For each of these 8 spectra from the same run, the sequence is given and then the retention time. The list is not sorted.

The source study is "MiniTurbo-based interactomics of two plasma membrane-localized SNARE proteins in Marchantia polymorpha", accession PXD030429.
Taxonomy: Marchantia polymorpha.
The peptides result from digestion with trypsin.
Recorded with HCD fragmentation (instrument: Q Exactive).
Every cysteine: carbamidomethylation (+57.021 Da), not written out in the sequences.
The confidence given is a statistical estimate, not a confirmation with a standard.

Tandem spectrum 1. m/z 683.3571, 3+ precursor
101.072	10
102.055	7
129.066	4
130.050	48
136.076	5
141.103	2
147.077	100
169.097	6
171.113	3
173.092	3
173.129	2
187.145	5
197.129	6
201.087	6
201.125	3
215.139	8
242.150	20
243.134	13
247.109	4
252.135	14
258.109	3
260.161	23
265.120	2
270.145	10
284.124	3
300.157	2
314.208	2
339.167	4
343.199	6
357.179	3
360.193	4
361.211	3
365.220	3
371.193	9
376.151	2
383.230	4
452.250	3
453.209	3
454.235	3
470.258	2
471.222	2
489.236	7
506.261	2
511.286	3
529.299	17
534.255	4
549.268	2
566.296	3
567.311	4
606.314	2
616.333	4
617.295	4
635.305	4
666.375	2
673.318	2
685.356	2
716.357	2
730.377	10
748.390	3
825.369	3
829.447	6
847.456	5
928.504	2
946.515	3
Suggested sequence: GALEYTIVVAETANSPATLQ
Conf.: high, 99%
Ions assigned:
* 101.07 = a2
* 102.06 = imm E
* 129.07 = b2
* 130.05 = y1-NH3
* 136.08 = imm Y
* 141.10 = int(PA-CO)
* 147.08 = y1
* 169.10 = int(PA)
* 171.11 = int(VA)
* 173.09 = int(TA)
* 187.15 = int(TI-CO)
* 197.13 = int(TI-H2O)
* 201.09 = int(AE)
* 215.14 = int(TI)
* 242.15 = b3
* 243.13 = y2-NH3
* 247.11 = int(YT-H2O)
* 252.14 = int(PAT-H2O)
* 260.16 = y2
* 265.12 = int(YT)
* 270.15 = int(PAT)
* 300.16 = int(VAE)
* 314.21 = int(TIV)
* 343.20 = y3-H2O
* 357.18 = int(SPAT)
* 361.21 = y3
* 371.19 = b4
* 383.23 = int(PATL)
* 506.26 = a5
* 511.29 = y5-H2O
* 529.30 = y5
* 534.26 = b5
* 616.33 = y6
* 617.30 = b6-H2O
* 635.31 = b6
* 730.38 = y7
* 748.39 = b7
* 829.45 = b8-H2O
* 847.46 = b8
Retention time: 89.7 min

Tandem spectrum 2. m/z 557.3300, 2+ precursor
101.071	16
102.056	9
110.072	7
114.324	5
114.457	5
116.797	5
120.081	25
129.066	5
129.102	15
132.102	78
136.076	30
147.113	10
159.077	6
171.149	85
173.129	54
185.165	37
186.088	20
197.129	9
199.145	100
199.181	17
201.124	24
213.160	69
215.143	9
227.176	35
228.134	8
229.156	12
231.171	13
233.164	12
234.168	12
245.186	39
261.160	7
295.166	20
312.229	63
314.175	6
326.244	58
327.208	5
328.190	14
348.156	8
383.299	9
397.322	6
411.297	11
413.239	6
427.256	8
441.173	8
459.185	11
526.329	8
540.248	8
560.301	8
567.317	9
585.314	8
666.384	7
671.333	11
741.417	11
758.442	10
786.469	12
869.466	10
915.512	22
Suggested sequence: VVLVDGTGQII
Conf.: high, 99%
Ions assigned:
* 101.07 = imm Q
* 132.10 = y1
* 171.15 = a2
* 199.15 = b2
* 227.18 = y2-H2O
* 245.19 = y2
* 312.23 = b3
* 328.19 = int(LVD)
* 383.30 = a4
* 411.30 = b4
* 413.24 = y4-NH3
* 427.26 = int(VLVD)
* 526.33 = b5
* 666.38 = b7-H2O
* 741.42 = b8
* 869.47 = b9
* 915.51 = y9
Retention time: 80.9 min

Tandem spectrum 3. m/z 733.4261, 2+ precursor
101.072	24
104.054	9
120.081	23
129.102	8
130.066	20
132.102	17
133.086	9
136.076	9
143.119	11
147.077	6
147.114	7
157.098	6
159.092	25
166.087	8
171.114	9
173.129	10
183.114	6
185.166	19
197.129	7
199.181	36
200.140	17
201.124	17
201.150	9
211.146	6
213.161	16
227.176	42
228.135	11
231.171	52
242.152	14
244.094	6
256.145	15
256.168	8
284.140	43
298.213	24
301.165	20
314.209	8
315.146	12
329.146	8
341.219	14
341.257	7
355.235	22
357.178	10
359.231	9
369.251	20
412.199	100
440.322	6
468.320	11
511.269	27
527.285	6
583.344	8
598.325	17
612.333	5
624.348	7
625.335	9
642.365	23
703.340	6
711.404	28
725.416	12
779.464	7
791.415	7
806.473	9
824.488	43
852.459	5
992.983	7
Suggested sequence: LLAAVDQLPWQVL
Conf.: high, 99%
Ions assigned:
* 101.07 = imm Q
* 132.10 = y1
* 159.09 = imm W
* 199.18 = a2
* 213.16 = y2-H2O
* 227.18 = b2
* 231.17 = y2
* 242.15 = int(AAV)
* 256.17 = int(LAA)
* 298.21 = b3
* 341.22 = y3-H2O
* 341.26 = a4
* 355.24 = int(LAAV)
* 357.18 = int(DQL)
* 359.23 = y3
* 369.25 = b4
* 412.20 = int(PWQ)
* 440.32 = a5
* 468.32 = b5
* 511.27 = int(PWQV)
* 583.34 = b6
* 625.34 = y5-NH3
* 642.37 = y5
* 711.40 = b7
* 806.47 = b8-H2O
* 824.49 = b8
Retention time: 98.2 min

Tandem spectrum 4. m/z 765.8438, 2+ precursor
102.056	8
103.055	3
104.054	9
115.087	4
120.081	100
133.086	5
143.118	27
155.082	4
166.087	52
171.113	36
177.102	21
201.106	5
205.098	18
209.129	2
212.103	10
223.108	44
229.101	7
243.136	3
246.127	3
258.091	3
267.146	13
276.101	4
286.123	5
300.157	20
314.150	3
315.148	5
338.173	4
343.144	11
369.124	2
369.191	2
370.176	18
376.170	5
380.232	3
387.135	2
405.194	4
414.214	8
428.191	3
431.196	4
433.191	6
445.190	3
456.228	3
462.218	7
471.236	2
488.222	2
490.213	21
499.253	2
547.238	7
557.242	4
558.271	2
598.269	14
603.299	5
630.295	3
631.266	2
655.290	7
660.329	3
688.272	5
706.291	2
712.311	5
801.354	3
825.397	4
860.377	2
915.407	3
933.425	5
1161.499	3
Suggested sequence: GLEMGSMLGGPMFGF
Conf.: high, 99%
Ions assigned:
* 102.06 = imm E
* 104.05 = imm M
* 120.08 = imm F
* 143.12 = a2
* 155.08 = int(GP)
* 166.09 = y1
* 171.11 = b2
* 201.11 = int(PM-CO)
* 205.10 = y2-H2O
* 212.10 = int(GGP)
* 223.11 = y2
* 229.10 = int(PM)
* 243.14 = int(LE)
* 258.09 = int(MGS-H2O)
* 276.10 = int(MGS)
* 286.12 = int(GPM)
* 300.16 = b3
* 343.14 = int(GGPM)
* 370.18 = y3
* 376.17 = int(PMF)
* 431.20 = b4
* 433.19 = int(GPMF)
* 488.22 = b5
* 557.24 = b6-H2O
* 598.27 = y5
* 655.29 = y6
* 688.27 = b7-H2O
* 706.29 = b7
* 712.31 = y7
* 825.40 = y8
* 915.41 = b10-H2O
* 933.43 = b10
* 1161.50 = b12
Retention time: 98.6 min

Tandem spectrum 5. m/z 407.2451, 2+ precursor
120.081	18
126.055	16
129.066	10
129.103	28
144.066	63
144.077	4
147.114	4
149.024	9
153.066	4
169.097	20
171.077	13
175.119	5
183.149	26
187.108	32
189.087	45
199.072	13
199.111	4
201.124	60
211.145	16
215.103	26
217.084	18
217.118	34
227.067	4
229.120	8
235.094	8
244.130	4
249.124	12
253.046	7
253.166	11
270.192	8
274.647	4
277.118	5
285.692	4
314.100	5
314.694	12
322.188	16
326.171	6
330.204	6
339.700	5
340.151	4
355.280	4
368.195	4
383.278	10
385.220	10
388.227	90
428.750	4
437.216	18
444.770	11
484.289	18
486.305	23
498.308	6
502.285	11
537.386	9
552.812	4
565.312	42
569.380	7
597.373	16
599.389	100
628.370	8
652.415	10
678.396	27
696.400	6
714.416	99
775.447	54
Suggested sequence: VDIRLPT
Conf.: high, 98%
Ions assigned:
* 187.11 = a2
* 199.11 = y2-H2O
* 215.10 = b2
* 217.12 = y2
* 330.20 = y3
* 383.28 = int(IRL)
* 385.22 = int(DIR)
* 484.29 = b4
* 486.31 = y4
* 498.31 = int(DIRL)
* 569.38 = a5
* 597.37 = b5
* 599.39 = y5
* 696.40 = y6-H2O
* 714.42 = y6
Retention time: 62.1 min

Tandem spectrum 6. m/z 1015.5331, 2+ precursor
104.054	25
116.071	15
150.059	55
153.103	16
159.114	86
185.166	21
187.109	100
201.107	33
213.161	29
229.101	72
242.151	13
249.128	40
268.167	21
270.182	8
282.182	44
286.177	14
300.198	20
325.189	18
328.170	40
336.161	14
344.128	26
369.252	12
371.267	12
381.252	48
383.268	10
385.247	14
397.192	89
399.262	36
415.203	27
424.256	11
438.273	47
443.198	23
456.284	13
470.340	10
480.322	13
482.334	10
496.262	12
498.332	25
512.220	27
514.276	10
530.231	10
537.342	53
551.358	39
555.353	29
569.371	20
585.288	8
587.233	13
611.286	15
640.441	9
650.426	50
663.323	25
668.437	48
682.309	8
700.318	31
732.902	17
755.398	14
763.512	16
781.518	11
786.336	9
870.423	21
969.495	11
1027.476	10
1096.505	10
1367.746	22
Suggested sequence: VLSVVGILQDEVDPMVSVM
Conf.: high, 99%
Ions assigned:
* 104.05 = imm M
* 150.06 = y1
* 185.17 = a2
* 213.16 = b2
* 249.13 = y2
* 268.17 = int(SVV-H2O)
* 270.18 = int(VGI)
* 282.18 = b3-H2O
* 286.18 = int(SVV)
* 328.17 = int(PMV)
* 336.16 = y3
* 344.13 = int(DPM)
* 369.25 = int(VVGI)
* 371.27 = a4
* 381.25 = b4-H2O
* 383.27 = int(VGIL)
* 399.26 = b4
* 415.20 = int(PMVS)
* 443.20 = int(VDPM)
* 480.32 = b5-H2O
* 498.33 = b5
* 514.28 = int(PMVSV)
* 537.34 = b6-H2O
* 555.35 = b6
* 640.44 = a7
* 650.43 = b7-H2O
* 663.32 = y6
* 668.44 = b7
* 763.51 = b8-H2O
* 781.52 = b8
* 1367.75 = b13
Retention time: 100.6 min

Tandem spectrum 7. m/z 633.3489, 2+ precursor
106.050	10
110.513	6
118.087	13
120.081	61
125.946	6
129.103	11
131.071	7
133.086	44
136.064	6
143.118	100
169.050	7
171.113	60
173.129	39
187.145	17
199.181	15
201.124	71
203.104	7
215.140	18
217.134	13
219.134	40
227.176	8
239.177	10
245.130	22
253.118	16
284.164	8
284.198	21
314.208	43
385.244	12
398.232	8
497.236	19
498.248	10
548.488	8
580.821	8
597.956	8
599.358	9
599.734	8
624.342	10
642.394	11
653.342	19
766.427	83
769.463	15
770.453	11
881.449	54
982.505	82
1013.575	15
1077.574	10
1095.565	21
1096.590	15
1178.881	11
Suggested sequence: GLLTDLRPFFS
Conf.: high, 99%
Ions assigned:
* 106.05 = y1
* 120.08 = imm F
* 143.12 = a2
* 171.11 = b2
* 187.15 = int(LT-CO)
* 199.18 = int(LL-CO)
* 215.14 = int(LT)
* 217.13 = int(PF-CO)
* 227.18 = int(LL)
* 245.13 = int(PF)
* 253.12 = y2
* 284.20 = b3
* 385.24 = b4
* 497.24 = y4
* 580.82 = b10²⁺
* 624.34 = precursor-H2O²⁺
* 653.34 = y5
* 766.43 = y6
* 769.46 = b7
* 881.45 = y7
* 982.51 = y8
* 1013.58 = b9
* 1077.57 = y9-H2O
* 1095.57 = y9
Retention time: 93.6 min

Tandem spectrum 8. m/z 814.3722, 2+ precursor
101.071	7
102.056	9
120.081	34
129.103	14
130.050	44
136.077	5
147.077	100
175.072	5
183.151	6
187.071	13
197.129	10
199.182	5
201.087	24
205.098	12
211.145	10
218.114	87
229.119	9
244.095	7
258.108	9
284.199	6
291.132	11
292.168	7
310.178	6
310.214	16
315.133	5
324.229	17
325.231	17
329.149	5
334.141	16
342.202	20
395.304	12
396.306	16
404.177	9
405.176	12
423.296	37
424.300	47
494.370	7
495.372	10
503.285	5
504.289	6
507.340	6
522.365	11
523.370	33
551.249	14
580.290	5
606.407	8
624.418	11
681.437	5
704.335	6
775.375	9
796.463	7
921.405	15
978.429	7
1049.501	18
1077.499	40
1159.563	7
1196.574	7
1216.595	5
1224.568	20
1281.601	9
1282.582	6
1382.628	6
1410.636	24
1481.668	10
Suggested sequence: SSSAGPRYDGVFGEAQ
Conf.: high, 99%
Ions assigned:
* 101.07 = imm Q
* 102.06 = imm E
* 120.08 = imm F
* 130.05 = y1-NH3
* 136.08 = imm Y
* 147.08 = y1
* 175.07 = b2
* 187.07 = int(GE)
* 201.09 = y2-NH3
* 205.10 = int(FG)
* 218.11 = y2
* 244.10 = b3-H2O
* 258.11 = int(GEA)
* 315.13 = b4-H2O
* 329.15 = y3-H2O
* 334.14 = int(FGE)
* 404.18 = y4
* 405.18 = int(FGEA)
* 551.25 = y5
* 921.41 = b9
* 978.43 = b10
* 1049.50 = a11
* 1077.50 = b11
* 1196.57 = a12
* 1224.57 = b12
* 1281.60 = b13
* 1382.63 = a14
* 1410.64 = b14
* 1481.67 = b15
Retention time: 56.6 min